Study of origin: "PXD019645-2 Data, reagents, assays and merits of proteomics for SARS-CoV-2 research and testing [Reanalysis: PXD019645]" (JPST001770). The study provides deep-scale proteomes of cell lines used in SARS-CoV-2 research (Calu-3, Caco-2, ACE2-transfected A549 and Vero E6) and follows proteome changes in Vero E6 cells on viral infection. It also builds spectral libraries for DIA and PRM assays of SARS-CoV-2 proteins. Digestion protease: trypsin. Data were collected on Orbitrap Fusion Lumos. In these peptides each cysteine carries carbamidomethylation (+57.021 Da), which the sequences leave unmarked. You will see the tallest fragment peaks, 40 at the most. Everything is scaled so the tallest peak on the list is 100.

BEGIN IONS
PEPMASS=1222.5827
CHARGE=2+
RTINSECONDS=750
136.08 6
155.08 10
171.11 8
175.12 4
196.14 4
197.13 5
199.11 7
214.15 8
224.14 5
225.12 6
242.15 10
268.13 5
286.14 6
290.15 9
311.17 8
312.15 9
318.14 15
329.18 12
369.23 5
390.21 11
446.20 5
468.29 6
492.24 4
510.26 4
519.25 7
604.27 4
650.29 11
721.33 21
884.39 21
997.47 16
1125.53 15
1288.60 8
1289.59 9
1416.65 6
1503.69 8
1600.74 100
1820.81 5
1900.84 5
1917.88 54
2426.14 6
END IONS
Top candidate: QLSPTPGYPSQYQLYAMENTR, 99%
Precursor error: +1.2 ppm | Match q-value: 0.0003 | Order not shown by the fragments: Q1-L2, P4-T5, G7-Y8, N19-T20
Peak assignments:
  175.12 y1
  390.21 y3
  519.25 y4
  650.29 y5
  721.33 y6
  884.39 y7
  997.47 y8
  1125.53 y9
  1288.60 y10
  1416.65 y11
  1503.69 y12
  1600.74 y13
  1820.81 y15
  1917.88 y16
  242.15 b2
  329.18 b3
  1900.84 y16-NH3
  224.14 b2-H2O
  225.12 b2-NH3
  311.17 b3-H2O
  312.15 b3-NH3
  510.26 b5-NH3
  214.15 a2
  155.08 int PG
  171.11 int PT-CO
  199.11 int PT
  268.13 int SPT-H2O
  286.14 int SPT
  318.14 int PGY
  604.27 int PSQYQ
  136.08 imm. Y